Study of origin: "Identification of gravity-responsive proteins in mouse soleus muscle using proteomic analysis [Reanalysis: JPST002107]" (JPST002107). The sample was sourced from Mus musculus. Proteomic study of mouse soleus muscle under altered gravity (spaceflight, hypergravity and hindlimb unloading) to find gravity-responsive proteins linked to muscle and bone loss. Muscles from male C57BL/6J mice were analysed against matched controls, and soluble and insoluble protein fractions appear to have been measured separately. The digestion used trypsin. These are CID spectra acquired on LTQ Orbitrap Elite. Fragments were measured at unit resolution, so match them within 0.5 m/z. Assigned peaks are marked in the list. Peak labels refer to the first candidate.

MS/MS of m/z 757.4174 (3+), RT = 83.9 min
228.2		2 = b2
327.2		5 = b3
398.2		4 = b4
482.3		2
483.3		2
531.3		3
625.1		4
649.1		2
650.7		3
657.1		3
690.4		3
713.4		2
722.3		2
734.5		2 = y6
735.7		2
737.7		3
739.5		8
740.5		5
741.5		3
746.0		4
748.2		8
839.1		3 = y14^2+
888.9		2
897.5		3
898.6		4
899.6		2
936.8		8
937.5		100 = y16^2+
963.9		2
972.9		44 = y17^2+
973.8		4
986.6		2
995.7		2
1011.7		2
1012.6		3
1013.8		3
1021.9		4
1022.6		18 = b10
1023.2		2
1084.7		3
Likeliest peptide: LNVAPVSDIIEIK(+57.02)SPDTFVR [0.25] / LNVAPVSDIIE(+57.02)IKSPDTFVR [0.10] / something unlisted [0.65]
Too few site-determining ions to place the modification firmly.
Precursor neutral mass: 2269.230 Da